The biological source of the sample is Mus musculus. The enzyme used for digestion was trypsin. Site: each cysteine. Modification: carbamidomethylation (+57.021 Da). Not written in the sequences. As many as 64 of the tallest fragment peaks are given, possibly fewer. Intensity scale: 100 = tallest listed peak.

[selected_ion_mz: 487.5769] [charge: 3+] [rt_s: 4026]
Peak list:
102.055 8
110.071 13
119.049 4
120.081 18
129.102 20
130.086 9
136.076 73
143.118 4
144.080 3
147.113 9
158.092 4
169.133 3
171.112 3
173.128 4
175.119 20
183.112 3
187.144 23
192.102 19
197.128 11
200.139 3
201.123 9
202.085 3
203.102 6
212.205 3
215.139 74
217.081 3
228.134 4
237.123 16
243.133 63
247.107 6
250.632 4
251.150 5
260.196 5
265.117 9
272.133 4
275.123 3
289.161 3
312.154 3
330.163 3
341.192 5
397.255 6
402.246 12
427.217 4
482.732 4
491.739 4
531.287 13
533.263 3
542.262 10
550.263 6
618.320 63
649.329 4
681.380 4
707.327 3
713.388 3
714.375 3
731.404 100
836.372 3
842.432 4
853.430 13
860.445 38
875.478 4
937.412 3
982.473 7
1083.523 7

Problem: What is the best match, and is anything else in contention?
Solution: YTLTEGDFHHLK [almost certain]

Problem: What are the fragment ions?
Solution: 136.076 = imm(Y), 129.102 = y(1)-H2O+, 120.081 = imm(F), 237.123 = a(2)+, 853.430 = y(7)+, 110.071 = imm(H), 542.262 = y(9)++, 147.113 = y(1)+, 130.086 = y(1)-NH3+, 265.117 = b(2)+, 102.055 = imm(E), 1083.523 = y(9)+, 982.473 = y(8)+, 397.255 = y(3)+, 247.107 = b(2)-H2O+, 260.196 = y(2)+, 341.192 = y(5)++, 482.732 = y(8)-H2O++, 649.329 = y(11)++, 681.380 = y(5)+, 427.217 = y(7)++, 491.739 = y(8)++, 533.263 = y(9)-H2O++
Looks chimeric with: IEISELNR (2+), giving 175.119 = y(1)+, 243.133 = b(2)+, 289.161 = y(2)+, 402.246 = y(3)+, 531.287 = y(4)+, 618.320 = y(5)+, 731.404 = y(6)+, 860.445 = y(7)+